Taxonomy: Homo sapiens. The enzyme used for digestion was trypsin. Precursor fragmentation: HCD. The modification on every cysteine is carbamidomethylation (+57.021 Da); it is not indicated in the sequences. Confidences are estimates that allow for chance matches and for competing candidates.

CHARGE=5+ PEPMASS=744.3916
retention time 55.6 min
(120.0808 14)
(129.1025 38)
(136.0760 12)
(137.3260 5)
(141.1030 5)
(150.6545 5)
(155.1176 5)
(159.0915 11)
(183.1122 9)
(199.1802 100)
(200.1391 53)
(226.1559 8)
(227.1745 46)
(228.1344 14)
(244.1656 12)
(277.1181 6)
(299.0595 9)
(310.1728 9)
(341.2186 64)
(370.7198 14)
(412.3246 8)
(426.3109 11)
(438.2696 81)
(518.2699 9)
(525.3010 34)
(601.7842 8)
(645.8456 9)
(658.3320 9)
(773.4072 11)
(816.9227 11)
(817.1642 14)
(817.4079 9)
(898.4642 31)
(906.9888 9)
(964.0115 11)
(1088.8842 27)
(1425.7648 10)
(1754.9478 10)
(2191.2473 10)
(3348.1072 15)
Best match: LLNIWQERSVYGGEFIQQLKLSMEDSKSPPPK (probable)
Formula: C168H265N43O50S | Monoisotopic mass: 3716.9236 Da | Mass error: -0.5 ppm | Explained intensity: 77% | Cleavages seen: 10 of 31 | Protein's organism: Homo sapiens | Neutral mass: 3716.922 Da
Fragment matches: 244.1656 [y2]; 438.2696 [y4]; 525.3010 [y5]; 370.7198 [y7++]; 601.7842 [y11++]; 658.3320 [y12++]; 906.9888 [y16++]; 1088.8842 [y28+++]; 227.1745 [b2]; 341.2186 [b3]; 129.1025 [y1-H2O]; 226.1559 [y2-H2O]; 1425.7648 [y13-H2O]; 898.4642 [y16-NH3++]; 199.1802 [a2]; 200.1391 [int(LN-CO)]; 228.1344 [int(LN)]; 277.1181 [int(EF)]; 120.0808 [imm. F]; 136.0760 [imm. Y]; 159.0915 [imm. W]